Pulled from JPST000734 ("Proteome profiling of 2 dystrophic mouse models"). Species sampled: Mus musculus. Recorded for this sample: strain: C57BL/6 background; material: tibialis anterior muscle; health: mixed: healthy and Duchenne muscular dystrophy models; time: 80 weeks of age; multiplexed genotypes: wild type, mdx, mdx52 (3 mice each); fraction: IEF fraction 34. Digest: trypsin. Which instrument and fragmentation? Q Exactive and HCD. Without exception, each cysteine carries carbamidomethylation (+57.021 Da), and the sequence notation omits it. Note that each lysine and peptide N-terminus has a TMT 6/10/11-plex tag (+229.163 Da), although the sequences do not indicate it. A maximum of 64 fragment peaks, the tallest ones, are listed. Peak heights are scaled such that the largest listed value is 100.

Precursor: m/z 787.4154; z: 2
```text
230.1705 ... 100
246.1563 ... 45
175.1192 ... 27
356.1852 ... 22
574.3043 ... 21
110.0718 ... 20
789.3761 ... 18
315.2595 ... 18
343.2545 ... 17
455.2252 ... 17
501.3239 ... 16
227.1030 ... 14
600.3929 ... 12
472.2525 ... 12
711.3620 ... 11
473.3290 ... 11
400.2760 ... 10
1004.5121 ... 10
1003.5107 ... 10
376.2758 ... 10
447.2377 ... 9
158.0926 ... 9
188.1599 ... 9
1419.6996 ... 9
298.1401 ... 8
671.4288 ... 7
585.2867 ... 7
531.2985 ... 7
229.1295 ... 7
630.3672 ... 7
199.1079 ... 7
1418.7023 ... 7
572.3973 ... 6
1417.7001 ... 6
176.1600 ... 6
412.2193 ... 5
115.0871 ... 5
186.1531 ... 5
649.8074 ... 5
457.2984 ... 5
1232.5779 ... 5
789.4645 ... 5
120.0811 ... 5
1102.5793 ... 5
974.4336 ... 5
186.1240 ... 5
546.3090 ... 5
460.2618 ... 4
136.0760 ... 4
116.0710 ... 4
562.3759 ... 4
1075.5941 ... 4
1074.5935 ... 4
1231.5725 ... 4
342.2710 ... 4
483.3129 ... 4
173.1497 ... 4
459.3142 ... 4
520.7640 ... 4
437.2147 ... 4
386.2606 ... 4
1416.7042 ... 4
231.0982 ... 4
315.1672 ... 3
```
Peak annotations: y1-NH3 158.0926 | y1 175.1192 | y2-NH3 229.1295 | tag ion 230.1705 | y2 246.1563 | internal PEA 298.1401 | a1 315.2595 | b1 343.2545 | b2 400.2760 | y4-NH3 455.2252 | y4 472.2525 | a3 473.3290 | b3-H2O 483.3129 | b3 501.3239 | a4 572.3973 | b4 600.3929 | b5 671.4288 | y9 974.4336 | b8 1003.5107 | b8 isotope 1004.5121 | b9 1102.5793 | y12 1231.5725 | y12 isotope 1232.5779
Top hit: LGTVADCGVPEAR
Certainty: high
Chemical formula: C63[13C]4H113N18[15N]O22S; Theoretical neutral mass: 1572.8133 Da; Matched intensity: 56%; Cleavages seen: 9 of 12; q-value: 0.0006; From protein: Succinate-semialdehyde dehydrogenase, mitochondrial (Aldh5a1, Q8BWF0); Protein positions: 75-87; Protein's organism: Mus musculus; Order taken from the database: D6-G8, P10-E11